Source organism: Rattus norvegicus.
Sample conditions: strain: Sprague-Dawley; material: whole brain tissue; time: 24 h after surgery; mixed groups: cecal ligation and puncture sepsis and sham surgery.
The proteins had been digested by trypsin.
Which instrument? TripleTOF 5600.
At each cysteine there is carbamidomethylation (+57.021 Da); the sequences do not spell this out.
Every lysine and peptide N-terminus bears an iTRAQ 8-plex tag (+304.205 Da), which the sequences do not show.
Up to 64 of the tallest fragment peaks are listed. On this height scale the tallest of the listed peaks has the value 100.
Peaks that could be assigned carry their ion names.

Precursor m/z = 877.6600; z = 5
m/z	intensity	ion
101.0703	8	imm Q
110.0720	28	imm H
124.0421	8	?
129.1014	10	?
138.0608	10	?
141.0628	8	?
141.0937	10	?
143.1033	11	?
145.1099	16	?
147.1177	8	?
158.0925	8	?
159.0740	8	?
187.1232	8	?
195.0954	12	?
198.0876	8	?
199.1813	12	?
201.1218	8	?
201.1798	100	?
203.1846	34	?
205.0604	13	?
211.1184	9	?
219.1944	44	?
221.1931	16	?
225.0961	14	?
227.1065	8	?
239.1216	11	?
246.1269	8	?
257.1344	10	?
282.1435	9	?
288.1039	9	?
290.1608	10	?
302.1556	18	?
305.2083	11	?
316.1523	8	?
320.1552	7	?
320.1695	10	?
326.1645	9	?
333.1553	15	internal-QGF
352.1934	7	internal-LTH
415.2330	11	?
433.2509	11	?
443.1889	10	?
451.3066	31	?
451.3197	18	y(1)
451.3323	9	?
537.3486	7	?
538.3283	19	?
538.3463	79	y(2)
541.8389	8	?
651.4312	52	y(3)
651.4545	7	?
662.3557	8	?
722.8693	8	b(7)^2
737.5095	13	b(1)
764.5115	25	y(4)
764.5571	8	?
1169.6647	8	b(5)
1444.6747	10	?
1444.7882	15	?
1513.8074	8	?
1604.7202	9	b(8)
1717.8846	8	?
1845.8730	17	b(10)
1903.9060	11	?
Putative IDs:
* KESESCDCLQGFQLTHSLGGGTGSGM[+15.9949]GTLLISK, 90%
Modified residues: oxidation on M26
Formula: C164[13C]21H307N50[15N]3O62S3
Calculated mass: 4383.2277 Da
Mass error: +8.2 ppm